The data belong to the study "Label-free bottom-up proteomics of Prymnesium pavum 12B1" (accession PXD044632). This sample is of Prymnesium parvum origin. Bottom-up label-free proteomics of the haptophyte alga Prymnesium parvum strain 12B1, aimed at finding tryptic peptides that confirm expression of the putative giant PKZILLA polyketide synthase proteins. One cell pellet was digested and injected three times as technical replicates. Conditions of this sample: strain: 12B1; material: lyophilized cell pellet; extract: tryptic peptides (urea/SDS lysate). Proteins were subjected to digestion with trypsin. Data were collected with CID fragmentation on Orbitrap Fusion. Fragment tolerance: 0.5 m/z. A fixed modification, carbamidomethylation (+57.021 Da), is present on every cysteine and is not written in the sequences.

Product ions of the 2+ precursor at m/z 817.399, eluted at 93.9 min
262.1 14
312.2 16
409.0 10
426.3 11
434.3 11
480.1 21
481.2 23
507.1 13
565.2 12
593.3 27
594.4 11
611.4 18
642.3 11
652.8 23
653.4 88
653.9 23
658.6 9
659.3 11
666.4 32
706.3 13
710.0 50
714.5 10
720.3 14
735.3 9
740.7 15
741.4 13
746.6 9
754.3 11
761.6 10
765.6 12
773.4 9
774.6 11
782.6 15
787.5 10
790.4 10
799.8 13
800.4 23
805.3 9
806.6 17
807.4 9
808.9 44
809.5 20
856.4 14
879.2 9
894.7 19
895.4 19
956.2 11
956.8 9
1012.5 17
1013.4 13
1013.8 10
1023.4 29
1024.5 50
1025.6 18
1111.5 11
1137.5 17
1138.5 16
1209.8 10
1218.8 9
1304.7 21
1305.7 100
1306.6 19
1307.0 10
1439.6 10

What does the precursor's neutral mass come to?
M = (m/z − 1.00728) × 2 = 1632.783 Da.

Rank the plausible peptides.
ESLPAIEEVTMDATK, probability 0.99

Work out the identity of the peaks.
b3-H2O 312.2
y4 434.3
y5 565.2
b6-H2O 593.3
b6-H2O isotope 594.4
b6 611.4
y12²⁺ 652.8
y6 666.4
y9 1023.4
y12 1304.7

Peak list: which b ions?
b6.

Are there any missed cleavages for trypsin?
No.

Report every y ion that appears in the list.
y4, y5, y6, y9 and y12.

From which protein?
Nucleolar protein 56 (AB1Y20_023703, A0AB34JFG4), residues 232 to 246.